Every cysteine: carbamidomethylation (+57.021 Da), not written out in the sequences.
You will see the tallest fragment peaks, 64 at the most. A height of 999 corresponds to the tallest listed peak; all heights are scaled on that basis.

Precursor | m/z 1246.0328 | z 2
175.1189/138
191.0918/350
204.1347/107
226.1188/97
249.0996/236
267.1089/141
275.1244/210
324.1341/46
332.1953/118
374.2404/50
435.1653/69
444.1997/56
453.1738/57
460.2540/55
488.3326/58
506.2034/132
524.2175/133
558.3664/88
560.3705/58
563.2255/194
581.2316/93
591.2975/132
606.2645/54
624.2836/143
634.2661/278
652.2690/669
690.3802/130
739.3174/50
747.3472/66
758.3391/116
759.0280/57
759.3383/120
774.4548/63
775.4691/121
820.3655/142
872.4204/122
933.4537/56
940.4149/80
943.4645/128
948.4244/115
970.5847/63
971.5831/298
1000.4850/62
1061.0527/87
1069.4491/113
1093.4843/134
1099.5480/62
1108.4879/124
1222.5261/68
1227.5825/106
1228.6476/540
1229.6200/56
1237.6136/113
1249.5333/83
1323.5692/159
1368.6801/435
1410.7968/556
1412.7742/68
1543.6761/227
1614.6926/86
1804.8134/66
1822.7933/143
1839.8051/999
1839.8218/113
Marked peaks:
m/z 204.1347: y2
m/z 332.1953: y3
m/z 460.2540: y4
m/z 591.2975: y5
m/z 820.3655: y7
m/z 933.4537: y8
m/z 1093.4843: y9
m/z 1222.5261: y10
m/z 1323.5692: y11
m/z 1543.6761: y13
m/z 1614.6926: y14
m/z 1839.8051: y16
m/z 267.1089: b2
m/z 324.1341: b3
m/z 453.1738: b4
m/z 524.2175: b5
m/z 581.2316: b6
m/z 652.2690: b7
m/z 948.4244: b10
m/z 1822.7933: y16-NH3
m/z 249.0996: b2-H2O
m/z 435.1653: b4-H2O
m/z 506.2034: b5-H2O
m/z 563.2255: b6-H2O
m/z 634.2661: b7-H2O
m/z 226.1188: int PQ
What it could be:
1) EHGEAGAPQAGYTECLNDMQQGK (confident)
Modified residues: only the fixed ones; Chemical formula: C101H155N31O39S2; Explained intensity: 47%; Bonds covered: 17 of 22; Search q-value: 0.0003; Source protein: Maltose ABC transporter periplasmic protein (SRIMR7_38225, A0ABY3ZE16); Position in protein: 267-289; Residues the ladder does not order: E1-H2, P8-Q9, G11-Y12, N17-D18, G22-K23

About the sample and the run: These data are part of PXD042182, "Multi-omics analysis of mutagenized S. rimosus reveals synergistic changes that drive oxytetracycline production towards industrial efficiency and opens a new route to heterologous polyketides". The sample originates from Streptomyces rimosus subsp. rimosus. Experimental condition: material: cells. Cleaved with trypsin. The instrument used was Q Exactive HF. The software merged each recognised isotope cluster into one peak at charge 1.